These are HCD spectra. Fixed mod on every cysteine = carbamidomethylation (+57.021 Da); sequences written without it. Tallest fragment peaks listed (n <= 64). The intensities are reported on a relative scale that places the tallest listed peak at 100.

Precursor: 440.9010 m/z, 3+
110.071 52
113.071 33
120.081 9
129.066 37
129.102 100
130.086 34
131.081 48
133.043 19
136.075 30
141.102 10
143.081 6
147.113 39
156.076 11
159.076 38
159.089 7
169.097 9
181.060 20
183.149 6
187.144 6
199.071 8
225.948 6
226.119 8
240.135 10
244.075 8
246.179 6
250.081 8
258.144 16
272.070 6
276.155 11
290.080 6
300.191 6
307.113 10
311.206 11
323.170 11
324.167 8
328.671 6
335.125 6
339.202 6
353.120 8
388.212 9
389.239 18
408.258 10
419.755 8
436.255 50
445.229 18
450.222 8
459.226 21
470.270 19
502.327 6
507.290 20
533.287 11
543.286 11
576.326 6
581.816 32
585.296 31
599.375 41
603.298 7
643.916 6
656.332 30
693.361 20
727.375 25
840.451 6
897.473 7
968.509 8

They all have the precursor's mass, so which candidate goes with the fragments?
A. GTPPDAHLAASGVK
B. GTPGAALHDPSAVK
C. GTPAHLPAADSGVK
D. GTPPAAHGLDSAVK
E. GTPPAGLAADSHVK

Selected: E, GTPPAGLAADSHVK. b and y ion matches: 6 for A, 6 for B, 6 for C, 8 for D and 13 for E.

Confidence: very strong
Ion assignments: 110.071 [Imm-H], 129.102 [y1-H2O], 130.086 [y1-NH3], 131.081 [a2], 147.113 [y1], 159.076 [b2], 226.119 [internal PAG], 246.179 [y2], 323.170 [internal PPAG], 324.167 [internal SHV], 328.671 [y6++], 339.202 [internal PAGL], 388.212 [y12+++], 436.255 [internal PPAGL], 470.270 [y4], 507.290 [internal PPAGLA], 533.287 [y11++], 581.816 [y12++], 585.296 [y5], 656.332 [y6], 727.375 [y7], 840.451 [y8], 897.473 [y9], 968.509 [y10]